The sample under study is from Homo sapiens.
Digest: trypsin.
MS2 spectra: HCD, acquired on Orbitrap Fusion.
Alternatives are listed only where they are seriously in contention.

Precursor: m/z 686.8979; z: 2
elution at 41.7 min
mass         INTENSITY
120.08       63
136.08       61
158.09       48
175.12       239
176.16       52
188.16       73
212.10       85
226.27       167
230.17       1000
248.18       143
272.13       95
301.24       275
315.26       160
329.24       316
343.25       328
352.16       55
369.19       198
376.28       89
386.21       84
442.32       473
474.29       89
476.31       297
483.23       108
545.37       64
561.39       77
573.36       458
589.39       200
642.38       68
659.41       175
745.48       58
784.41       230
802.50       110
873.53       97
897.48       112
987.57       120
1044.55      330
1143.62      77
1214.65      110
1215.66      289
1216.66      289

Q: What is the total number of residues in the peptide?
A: Its length is 11 residues.

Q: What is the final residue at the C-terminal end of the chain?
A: That is arginine (R).

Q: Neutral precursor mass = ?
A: 1371.781 Da, found by subtracting 1.00728 from the m/z and multiplying the difference by 2.

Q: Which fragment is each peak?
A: 230.17 is cleaved tag, 1044.55 is y10, 329.24 is b1, 476.31 is b2, 301.24 is a1, 175.12 is y1, 784.41 is y8, 589.39 is b3, 369.19 is y3-17, 987.57 is b8, 897.48 is y9, 802.50 is b6, 483.23 is y4-17, 873.53 is b7, 272.13 is y2-17, 212.10 is internal NP, 386.21 is y3, 561.39 is a3, 120.08 is immonium F, 745.48 is b5, 158.09 is y1-17

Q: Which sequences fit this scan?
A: (+229.16)-VFIVGGANPNR [very strong]

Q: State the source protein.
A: Rab9 effector protein with kelch motifs (RABEPK, Q7Z6M1), residues 50 to 60.